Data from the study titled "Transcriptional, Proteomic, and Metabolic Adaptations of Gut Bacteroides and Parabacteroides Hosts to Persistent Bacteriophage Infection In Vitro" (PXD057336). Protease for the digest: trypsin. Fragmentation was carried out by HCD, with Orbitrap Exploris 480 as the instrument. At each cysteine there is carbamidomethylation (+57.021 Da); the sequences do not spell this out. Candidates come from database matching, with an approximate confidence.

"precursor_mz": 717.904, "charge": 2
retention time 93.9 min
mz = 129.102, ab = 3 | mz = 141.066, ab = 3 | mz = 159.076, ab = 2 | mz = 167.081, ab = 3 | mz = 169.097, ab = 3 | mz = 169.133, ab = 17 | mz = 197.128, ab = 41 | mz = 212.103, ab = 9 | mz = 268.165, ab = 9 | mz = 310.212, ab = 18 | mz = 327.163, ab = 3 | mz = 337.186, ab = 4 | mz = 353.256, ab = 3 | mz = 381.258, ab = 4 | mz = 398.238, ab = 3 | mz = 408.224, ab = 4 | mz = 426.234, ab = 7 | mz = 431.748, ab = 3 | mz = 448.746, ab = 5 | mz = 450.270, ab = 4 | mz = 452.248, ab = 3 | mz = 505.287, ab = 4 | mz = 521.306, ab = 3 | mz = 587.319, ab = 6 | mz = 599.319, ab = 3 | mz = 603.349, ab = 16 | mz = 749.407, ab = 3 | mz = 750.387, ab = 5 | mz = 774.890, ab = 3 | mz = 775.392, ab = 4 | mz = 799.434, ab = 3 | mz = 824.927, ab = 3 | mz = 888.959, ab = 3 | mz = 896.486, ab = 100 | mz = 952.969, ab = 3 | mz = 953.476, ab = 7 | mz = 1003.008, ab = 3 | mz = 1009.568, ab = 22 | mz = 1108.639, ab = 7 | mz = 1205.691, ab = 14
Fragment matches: y_1-H2O (129.10), b_2-H2O (141.07), b_2 (159.08), AP internal (169.10), PV-CO internal (169.13), PV internal (197.13), b_3-H2O (212.10), APV internal (268.17), PVI internal (310.21), b_4 (327.16), a_5 (398.24), b_5-H2O (408.22), b_5 (426.23), y_8²⁺ (448.75), y_4 (452.25), y_9²⁺ (505.29), b_6-H2O (521.31), PSLFAA internal (587.32), y_5 (599.32), y_11²⁺ (603.35), y_7 (799.43), y_8 (896.49), y_9 (1009.57), y_10 (1108.64), y_11 (1205.69)
Potential peptides:
- ASAPVIPSLFAAYK - 0.99
Modified residues: none
Calculated mass: 1433.7919 Da
Intensity explained: 85%
Backbone bonds with an ion: 8 of 13
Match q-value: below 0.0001
Residues the ladder does not order: A1-S2, S8-L9, A11-K14